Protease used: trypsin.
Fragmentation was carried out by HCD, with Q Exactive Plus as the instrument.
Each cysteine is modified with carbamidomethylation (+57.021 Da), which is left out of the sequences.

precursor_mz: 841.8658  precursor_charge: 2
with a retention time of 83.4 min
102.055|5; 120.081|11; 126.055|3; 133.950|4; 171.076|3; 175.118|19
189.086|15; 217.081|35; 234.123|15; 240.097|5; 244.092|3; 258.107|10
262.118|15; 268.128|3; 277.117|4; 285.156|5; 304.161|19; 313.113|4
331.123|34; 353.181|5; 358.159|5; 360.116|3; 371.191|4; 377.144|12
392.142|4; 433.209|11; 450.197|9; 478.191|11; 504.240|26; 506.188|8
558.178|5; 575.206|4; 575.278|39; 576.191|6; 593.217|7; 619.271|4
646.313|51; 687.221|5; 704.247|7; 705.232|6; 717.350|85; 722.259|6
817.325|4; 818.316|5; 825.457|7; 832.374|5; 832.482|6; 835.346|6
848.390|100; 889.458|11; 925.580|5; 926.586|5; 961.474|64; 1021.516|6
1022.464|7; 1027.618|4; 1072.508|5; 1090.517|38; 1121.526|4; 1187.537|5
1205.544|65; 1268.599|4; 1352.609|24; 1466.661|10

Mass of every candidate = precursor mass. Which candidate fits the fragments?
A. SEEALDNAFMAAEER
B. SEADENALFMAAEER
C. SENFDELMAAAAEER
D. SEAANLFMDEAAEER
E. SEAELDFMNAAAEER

Answer: C

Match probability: 90%
Peak assignments: y1 175.118 | y2 304.161 | y4 504.240 | y5 575.278 | y6 646.313 | y7 717.350 | y8 848.390 | y9 961.474 | y10 1090.517 | y11 1205.544 | y12 1352.609 | y13 1466.661 | b2 217.081 | b3 331.123 | b4 478.191 | b5 593.217 | b6 722.259 | b7 835.346 | y10-H2O 1072.508 | y11-H2O 1187.537 | b3-H2O 313.113 | b5-H2O 575.206 | b5-NH3 576.191 | b6-H2O 704.247 | b6-NH3 705.232 | b7-NH3 818.316 | a2 189.086 | a4 450.197 | int NF-CO 234.123 | int EN 244.092 | int NF 262.118 | int AAAA 285.156 | int DEL 358.159 | int NFD 377.144 | int FDE 392.142 | int ENFD 506.188 | imm. E 102.055 | imm. F 120.081